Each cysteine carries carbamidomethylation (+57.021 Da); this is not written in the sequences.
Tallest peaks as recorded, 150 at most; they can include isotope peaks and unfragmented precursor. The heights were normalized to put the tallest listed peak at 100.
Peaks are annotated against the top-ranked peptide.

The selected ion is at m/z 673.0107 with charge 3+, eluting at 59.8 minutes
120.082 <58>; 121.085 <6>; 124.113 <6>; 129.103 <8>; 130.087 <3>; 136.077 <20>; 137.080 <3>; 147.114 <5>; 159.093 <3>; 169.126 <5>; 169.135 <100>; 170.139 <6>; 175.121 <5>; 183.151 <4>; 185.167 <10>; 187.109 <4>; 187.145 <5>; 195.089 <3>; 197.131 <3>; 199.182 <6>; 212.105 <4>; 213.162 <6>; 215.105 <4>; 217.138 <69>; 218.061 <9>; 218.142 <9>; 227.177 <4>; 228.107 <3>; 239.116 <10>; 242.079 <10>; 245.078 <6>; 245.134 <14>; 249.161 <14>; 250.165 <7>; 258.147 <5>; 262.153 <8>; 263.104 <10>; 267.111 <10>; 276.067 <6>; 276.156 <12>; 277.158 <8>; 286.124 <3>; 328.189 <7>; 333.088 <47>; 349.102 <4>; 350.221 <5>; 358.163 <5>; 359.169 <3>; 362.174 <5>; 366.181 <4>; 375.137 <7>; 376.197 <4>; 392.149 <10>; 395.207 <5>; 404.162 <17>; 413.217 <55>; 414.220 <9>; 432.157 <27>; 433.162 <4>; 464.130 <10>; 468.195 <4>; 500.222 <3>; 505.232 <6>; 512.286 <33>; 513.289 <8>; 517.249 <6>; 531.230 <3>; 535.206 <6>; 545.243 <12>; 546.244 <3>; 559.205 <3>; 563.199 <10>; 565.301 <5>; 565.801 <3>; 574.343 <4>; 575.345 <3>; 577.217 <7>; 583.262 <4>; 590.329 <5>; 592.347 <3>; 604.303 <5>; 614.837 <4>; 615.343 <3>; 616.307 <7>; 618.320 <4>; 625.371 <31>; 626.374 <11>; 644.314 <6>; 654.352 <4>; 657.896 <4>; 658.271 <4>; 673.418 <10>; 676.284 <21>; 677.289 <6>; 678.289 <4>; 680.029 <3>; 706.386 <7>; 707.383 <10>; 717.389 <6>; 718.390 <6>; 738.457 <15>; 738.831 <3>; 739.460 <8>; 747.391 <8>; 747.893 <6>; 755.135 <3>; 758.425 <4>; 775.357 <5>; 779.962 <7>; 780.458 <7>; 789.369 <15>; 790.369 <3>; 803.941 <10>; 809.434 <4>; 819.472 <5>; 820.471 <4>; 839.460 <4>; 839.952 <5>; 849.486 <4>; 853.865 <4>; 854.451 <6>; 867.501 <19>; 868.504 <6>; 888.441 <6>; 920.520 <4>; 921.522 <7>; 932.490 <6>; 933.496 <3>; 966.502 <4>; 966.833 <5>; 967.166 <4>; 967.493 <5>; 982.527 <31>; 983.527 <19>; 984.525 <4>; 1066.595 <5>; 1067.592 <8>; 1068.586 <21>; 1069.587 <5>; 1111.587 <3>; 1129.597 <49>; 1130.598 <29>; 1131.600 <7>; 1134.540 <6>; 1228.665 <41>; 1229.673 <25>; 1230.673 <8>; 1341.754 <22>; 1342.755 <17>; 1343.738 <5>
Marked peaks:
mz,ion
217.138,a2
120.082,imm(F)
413.217,y3
1129.597,y9
333.088,internal GCD
1228.665,y10
512.286,y4
982.527,y8
625.371,y5
1130.598,y9 13C
432.157,internal GCDV
1229.673,y10 13C
1341.754,y11
676.284,b6
867.501,y7
983.527,y8 13C
1342.755,y11 13C
738.457,y6
789.369,b7
245.134,b2
276.156,y2
626.374,y5 13C
263.104,internal FD
267.111,internal HE
185.167,internal VI-CO
392.149,internal FDE
464.130,internal MGCD
239.116,internal HE-CO
414.220,y3 13C
218.061,internal GC
218.142,a2 13C
1230.673,y10 13C2
513.289,y4 13C
129.103,y1-H2O
739.460,y6 13C
577.217,b5
1131.600,y9 13C2
328.189,internal DVI
375.137,internal CDV
868.504,y7 13C
888.441,b8
121.085,imm(F) 13C
276.067,internal CD
505.232,internal FDEI
245.078,internal DE
199.182,internal II-CO
677.289,b6 13C
213.162,internal VI
362.174,internal VFD
147.114,y1
350.221,internal IVH
258.147,y2-H2O
358.163,internal DEI
565.301,y9^2
395.207,y3-H2O
227.177,internal II
366.181,internal VHE
678.289,b6 13C2
187.109,internal DV-CO
349.102,internal MGC
849.486,y7-H2O
215.105,internal DV
433.162,internal GCDV 13C
614.837,y10^2
658.271,b6-H2O
984.525,y8 13C2
1111.587,y9-H2O
130.087,y1-NH3
790.369,b7 13C
559.205,b5-H2O
615.343,y10^2 13C
565.801,y9^2 13C
Call: LMGCDVIVFDEIIVHEK
Conf.: 0.99
Other possibilities: none
Modified residues: only the fixed ones
Molecular formula: C90H145N21O27S2
Monoisotopic mass: 2016.0060 Da
Backbone bonds with an ion: 13 of 16
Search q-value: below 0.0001
Source protein: Uncharacterized protein LOC113494730 (LOC113494730, A0A7E5VL01)
Position in protein: 101-117
Protein's organism: Trichoplusia ni
Observed mass: 2016.010 Da
Order taken from the database: L1-M2, G3-D5

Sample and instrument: Organism(s): Trichoplusia ni. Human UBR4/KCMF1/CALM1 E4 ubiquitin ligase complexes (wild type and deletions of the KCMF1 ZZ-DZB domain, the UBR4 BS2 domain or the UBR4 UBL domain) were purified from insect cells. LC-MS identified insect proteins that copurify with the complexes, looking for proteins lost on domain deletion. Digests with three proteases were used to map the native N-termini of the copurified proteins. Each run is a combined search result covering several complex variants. Experimental condition: strain: High Five cells; material: purified recombinant human UBR4/KCMF1/CALM1 complex with copurified insect proteins; extract: HisTrap affinity and size-exclusion purification. Protease: trypsin. Instrument = Orbitrap Exploris 480; fragmentation = HCD.